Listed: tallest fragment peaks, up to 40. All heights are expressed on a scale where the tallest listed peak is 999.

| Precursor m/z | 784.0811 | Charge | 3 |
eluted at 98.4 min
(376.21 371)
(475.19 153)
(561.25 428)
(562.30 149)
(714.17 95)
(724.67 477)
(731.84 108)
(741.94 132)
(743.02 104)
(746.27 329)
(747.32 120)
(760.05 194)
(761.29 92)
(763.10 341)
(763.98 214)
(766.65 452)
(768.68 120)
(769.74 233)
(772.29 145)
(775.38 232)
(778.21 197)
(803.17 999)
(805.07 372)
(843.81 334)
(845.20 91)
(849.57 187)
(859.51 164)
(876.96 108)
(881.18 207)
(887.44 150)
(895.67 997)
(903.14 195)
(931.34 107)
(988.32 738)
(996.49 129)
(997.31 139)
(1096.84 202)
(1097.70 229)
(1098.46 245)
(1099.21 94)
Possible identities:
1. [TMT6plex]-ESDTGLAPPALWDLAADK[TMT6plex] with a sodium ion in place of a proton (+21.982 Da); the site is not settled (90%)
Protein: 26S proteasome regulatory subunit 7 (Psmc2, P46471); Location: 67-84; Protein's organism: Mus musculus; Measured neutral mass: 2349.221 Da
What each peak is:
(376.21 371) (y1)
(475.19 153) (unassigned)
(561.25 428) (b3)
(562.30 149) (unassigned)
(714.17 95) (unassigned)
(724.67 477) (y11^2)
(731.84 108) (unassigned)
(741.94 132) (unassigned)
(743.02 104) (unassigned)
(746.27 329) (y5)
(747.32 120) (y5 isotope)
(760.05 194) (y12^2)
(761.29 92) (unassigned)
(763.10 341) (unassigned)
(763.98 214) (unassigned)
(766.65 452) (unassigned)
(768.68 120) (unassigned)
(769.74 233) (unassigned)
(772.29 145) (unassigned)
(775.38 232) (unassigned)
(778.21 197) (p-H2O^3)
(803.17 999) (b13^2)
(805.07 372) (unassigned)
(843.81 334) (unassigned)
(845.20 91) (y14^2)
(849.57 187) (unassigned)
(859.51 164) (b14^2)
(876.96 108) (unassigned)
(881.18 207) (unassigned)
(887.44 150) (unassigned)
(895.67 997) (y15^2)
(903.14 195) (unassigned)
(931.34 107) (unassigned)
(988.32 738) (b17^2)
(996.49 129) (y17^2)
(997.31 139) (unassigned)
(1096.84 202) (unassigned)
(1097.70 229) (b9)
(1098.46 245) (unassigned)
(1099.21 94) (unassigned)

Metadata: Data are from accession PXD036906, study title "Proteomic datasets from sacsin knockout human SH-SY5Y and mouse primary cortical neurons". Source organism: Mus musculus. Enzyme used for proteolysis: trypsin. Fragmentation method: CID. Fragments were measured at unit resolution, so match them within 0.5 m/z.